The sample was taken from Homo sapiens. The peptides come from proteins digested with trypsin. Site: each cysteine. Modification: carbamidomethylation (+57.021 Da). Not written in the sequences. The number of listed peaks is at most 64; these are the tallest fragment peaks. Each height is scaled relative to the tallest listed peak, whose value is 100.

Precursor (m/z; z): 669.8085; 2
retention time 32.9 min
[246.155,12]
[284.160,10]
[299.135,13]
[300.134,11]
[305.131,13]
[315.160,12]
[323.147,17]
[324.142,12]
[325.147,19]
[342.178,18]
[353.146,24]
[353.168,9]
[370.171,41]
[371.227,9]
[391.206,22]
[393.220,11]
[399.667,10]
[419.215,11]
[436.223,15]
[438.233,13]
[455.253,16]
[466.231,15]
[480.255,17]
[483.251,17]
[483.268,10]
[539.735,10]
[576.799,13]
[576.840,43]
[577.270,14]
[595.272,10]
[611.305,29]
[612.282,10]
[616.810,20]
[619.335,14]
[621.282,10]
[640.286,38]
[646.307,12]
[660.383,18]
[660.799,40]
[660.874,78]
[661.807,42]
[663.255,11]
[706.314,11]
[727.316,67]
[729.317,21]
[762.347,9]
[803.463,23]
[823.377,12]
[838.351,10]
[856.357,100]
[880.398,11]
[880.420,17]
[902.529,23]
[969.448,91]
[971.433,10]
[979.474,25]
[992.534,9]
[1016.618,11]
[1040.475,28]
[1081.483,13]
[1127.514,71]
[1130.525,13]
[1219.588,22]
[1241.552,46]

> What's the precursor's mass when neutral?
First m/z − 1.00728, then × 2: 1337.602 Da.

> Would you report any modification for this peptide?
No, there is none to report.

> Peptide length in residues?
The peptide has 12 residues.

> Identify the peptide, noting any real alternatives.
PNSALESCSFAR - very strong

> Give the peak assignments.
856.36 (y7) | 969.45 (y8) | 1127.51 (y10) | 727.32 (y6) | 1241.55 (y11) | 370.17 (b4) | 660.80 (precursor-H2O 2+) | 640.29 (y5) | 1040.48 (y9) | 353.15 (b4-NH3) | 342.18 (a4) | 483.25 (b5) | 480.26 (y4) | 466.23 (b5-NH3) | 299.14 (b3) | 246.16 (y2) | 393.22 (y3) | 595.27 (b6-NH3) | 621.28 (y11 2+) | 612.28 (y11-H2O 2+) | 838.35 (y7-H2O)

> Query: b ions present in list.
b3, b4 and b5.

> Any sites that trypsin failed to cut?
Zero.